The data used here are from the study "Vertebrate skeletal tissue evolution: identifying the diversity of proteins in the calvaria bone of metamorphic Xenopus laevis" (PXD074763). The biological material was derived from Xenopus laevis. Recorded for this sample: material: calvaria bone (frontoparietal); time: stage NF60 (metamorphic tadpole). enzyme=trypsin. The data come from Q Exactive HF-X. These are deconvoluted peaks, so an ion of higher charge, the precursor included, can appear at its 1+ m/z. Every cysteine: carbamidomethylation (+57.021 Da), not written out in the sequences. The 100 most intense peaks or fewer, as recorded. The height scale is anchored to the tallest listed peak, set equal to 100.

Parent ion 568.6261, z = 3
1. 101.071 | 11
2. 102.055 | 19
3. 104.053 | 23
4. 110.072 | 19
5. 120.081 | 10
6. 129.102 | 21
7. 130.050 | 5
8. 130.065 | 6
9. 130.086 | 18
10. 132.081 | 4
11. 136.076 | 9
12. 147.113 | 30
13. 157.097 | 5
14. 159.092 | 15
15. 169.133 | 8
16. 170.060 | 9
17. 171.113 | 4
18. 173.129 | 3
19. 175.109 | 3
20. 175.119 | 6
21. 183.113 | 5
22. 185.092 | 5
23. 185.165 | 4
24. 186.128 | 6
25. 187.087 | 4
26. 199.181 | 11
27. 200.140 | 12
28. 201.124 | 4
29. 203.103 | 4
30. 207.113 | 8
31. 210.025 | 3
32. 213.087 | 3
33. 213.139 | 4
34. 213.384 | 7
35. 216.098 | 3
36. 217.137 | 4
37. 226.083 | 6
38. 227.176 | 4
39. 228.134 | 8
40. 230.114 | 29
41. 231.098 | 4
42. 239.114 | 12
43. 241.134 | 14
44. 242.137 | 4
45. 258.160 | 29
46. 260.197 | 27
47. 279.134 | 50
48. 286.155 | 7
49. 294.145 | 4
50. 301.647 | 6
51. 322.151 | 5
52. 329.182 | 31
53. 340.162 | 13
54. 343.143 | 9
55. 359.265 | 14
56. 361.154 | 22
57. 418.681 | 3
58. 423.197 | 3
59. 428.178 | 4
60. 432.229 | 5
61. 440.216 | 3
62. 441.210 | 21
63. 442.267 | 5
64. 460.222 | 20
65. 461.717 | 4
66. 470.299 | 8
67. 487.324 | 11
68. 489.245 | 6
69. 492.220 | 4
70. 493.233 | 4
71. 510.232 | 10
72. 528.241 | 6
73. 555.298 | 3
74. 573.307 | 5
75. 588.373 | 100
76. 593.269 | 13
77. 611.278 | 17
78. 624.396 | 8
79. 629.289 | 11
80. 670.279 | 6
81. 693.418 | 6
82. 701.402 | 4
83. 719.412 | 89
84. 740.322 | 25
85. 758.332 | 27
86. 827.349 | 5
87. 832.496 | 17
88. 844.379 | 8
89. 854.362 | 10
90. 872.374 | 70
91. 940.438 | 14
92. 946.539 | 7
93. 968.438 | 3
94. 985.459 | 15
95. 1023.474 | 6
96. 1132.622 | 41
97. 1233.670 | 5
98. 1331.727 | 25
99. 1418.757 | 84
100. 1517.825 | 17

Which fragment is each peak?
147.113: y1, 260.197: y2, 359.265: y3, 487.324: y4, 588.373: y5, 719.412: y6, 832.496: y7, 946.539: y8, 203.103: b2, 340.162: b3, 441.210: b4, 528.241: b5, 629.289: b6, 758.332: b7, 872.374: b8, 985.459: b9, 493.233: b9^2+, 129.102: y1-18, 130.086: y1-17, 470.299: y4-17, 701.402: y6-18, 185.092: b2-18, 322.151: b3-18, 423.197: b4-18, 510.232: b5-18, 611.278: b6-18, 740.322: b7-18, 854.362: b8-18, 428.178: b8-17^2+, 968.438: b9-17, 175.109: a2, 844.379: a8, 200.140: NL-28 internal, 213.087: TE-18 internal, 228.134: NL internal, 230.114: TQ internal, 231.098: TE internal, 239.114: TH internal, 329.182: TQV internal, 343.143: MTQ-18 internal, 361.154: MTQ internal, 442.267: TQVI internal, 460.222: NLMT internal, 101.071: Imm-Q, 102.055: Imm-E, 104.053: Imm-M, 110.072: Imm-H

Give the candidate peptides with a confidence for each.
TTHTSTENLMTQVIK
Probability: 99%

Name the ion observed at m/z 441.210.
At m/z 441.210 the ion is b4, which denotes the first 4 residues (TTHT), charge 1+.

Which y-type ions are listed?
y1, y2, y3, y4, y5, y6, y7 and y8.

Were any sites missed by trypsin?
Zero missed sites.

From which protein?
LCCL domain-containing protein (XELAEV_18022646mg, A0A974D3H8), residues 274 to 288.